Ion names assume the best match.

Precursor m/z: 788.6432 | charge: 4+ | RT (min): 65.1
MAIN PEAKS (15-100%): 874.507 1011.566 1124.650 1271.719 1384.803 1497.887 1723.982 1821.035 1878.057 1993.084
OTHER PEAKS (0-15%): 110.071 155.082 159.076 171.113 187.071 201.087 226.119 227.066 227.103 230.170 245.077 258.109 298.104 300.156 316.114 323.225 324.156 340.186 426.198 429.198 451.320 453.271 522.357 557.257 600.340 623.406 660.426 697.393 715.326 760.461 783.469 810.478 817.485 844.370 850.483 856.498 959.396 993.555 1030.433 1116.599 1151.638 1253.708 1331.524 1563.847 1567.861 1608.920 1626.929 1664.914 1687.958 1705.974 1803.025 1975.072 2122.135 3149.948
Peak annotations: y1 = 451.32; y2 = 522.36; y3 = 623.41; y4 = 760.46; y5 = 817.49; y6 = 874.51; y7 = 1011.57; y8 = 1124.65; y9 = 1271.72; y10 = 1384.80; y11 = 1497.89; y12 = 1626.93; y13 = 1723.98; y14 = 1821.04; y15 = 1878.06; y16 = 1993.08; y17 = 2122.14; b2 = 171.11; b3 = 300.16; b4 = 429.20; b5 = 557.26; b7 = 715.33; b8 = 844.37; b9 = 959.40; b10 = 1030.43; b13 = 1331.52; y6-H2O = 856.50; y7-H2O = 993.56; y9-H2O = 1253.71; y12-H2O = 1608.92; y13-H2O = 1705.97; y14-H2O = 1803.03; y16-H2O = 1975.07; internal-GP = 155.08; internal-SA = 159.08; internal-GE = 187.07; internal-AE = 201.09; internal-ED-H2O = 227.07; internal-PE = 227.10; internal-ED = 245.08; internal-EQ = 258.11; internal-GEE-H2O = 298.10; internal-GEE = 316.11; internal-PPE = 324.16; internal-PEL = 340.19; internal-PELL = 453.27; internal-PELLF = 600.34; internal-PPELLF = 697.39; H immonium = 110.07
Plausible peptides:
- IGEEQSAEDAEDGPPELLFIHGGHTAK[TMTpro] - 99%
Modifications: a TMTpro tag on K27
Molecular formula: C131[13C]7H212N34[15N]2O48
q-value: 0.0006
Taxon: Rattus norvegicus
Precursor neutral mass: 3150.544 Da
Order taken from the database: I1-G2, S6-A7

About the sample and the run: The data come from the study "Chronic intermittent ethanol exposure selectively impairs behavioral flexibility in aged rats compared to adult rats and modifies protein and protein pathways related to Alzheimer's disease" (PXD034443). The biological source of the sample is Rattus norvegicus. The peptides come from proteins digested with trypsin. Mass spectrometer: Q Exactive HF.